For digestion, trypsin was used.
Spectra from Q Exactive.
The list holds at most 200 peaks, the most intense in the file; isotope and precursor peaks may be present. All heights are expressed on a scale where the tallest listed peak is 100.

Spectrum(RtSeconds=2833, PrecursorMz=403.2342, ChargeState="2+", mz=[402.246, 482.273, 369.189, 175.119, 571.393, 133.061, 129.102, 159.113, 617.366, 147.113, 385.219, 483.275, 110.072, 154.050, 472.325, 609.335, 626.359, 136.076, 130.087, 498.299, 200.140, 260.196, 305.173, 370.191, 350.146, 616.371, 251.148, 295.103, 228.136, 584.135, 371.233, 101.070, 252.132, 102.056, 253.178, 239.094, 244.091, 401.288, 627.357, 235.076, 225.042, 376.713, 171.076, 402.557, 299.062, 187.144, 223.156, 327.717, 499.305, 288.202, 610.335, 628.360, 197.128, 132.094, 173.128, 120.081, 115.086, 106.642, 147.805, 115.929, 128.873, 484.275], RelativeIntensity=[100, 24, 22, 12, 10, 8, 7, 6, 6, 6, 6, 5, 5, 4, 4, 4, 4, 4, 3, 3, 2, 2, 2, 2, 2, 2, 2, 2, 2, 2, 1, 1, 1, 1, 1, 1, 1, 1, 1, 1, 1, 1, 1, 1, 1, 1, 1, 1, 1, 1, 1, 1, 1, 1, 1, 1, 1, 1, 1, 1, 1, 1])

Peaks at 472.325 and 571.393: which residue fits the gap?
For a gap of 99.068, the match is valine (V), with residue mass 99.068.

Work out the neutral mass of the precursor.
(m/z − 1.00728) × 2 = 804.454 Da.

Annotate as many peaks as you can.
[(175.119, "y1"), (288.202, "y2"), (401.288, "y3"), (472.325, "y4"), (571.393, "y5"), (235.076, "b2"), (171.076, "b2-CH4SO"), (371.233, "parent-CH4SO++")]

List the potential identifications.
SM(ox)VALLR
Est. probability: 0.99

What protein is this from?
Dynein axonemal heavy chain 2 (kl-2, Q5LJP0), residues 1999 to 2005; the same sequence is also encoded elsewhere (other genes: 1).